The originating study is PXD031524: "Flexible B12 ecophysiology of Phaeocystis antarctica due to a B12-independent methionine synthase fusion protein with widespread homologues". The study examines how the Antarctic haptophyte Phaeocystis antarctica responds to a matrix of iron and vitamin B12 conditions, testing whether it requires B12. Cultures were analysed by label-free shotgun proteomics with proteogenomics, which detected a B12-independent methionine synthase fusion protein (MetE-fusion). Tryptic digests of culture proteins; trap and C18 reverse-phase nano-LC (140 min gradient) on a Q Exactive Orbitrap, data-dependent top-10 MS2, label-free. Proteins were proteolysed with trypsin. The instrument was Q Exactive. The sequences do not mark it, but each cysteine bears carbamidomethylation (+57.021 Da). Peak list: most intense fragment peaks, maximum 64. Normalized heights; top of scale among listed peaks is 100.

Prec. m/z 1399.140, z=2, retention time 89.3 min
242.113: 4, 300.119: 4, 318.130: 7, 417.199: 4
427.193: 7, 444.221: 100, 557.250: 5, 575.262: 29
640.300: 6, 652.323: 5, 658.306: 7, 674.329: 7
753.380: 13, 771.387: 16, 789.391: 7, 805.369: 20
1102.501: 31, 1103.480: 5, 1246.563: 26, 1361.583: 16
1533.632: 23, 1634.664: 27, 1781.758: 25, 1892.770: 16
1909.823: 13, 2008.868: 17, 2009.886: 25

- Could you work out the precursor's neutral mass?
  2796.265 Da, where the mass equals 2 times (m/z − 1.00728).

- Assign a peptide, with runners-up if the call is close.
  TTDVTGTIVQFTGDDGSPAEMVMPGDR 0.99

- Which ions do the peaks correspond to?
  {"444.221": "y4", "674.329": "y6", "805.369": "y7", "1102.501": "y10", "1246.563": "y12", "1361.583": "y13", "1533.632": "y15", "1634.664": "y16", "1781.758": "y17", "1909.823": "y18", "2008.868": "y19", "318.130": "b3", "417.199": "b4", "575.262": "b6", "789.391": "b8", "427.193": "y4-NH3", "1892.770": "y18-NH3", "1103.480": "y21-NH3++", "300.119": "b3-H2O", "557.250": "b6-H2O", "658.306": "b7-H2O", "771.387": "b8-H2O", "242.113": "internal GSP", "2009.886": "y19 isotope"}

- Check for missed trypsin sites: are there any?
  No, none.

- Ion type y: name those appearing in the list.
  y4, y6, y7, y10, y12, y13, y15, y16, y17, y18 and y19.

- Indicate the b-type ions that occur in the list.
  b3, b4, b6 and b8.

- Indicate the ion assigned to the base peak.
  m/z 444.221: y4, the last 4 residues (PGDR), charge 1+.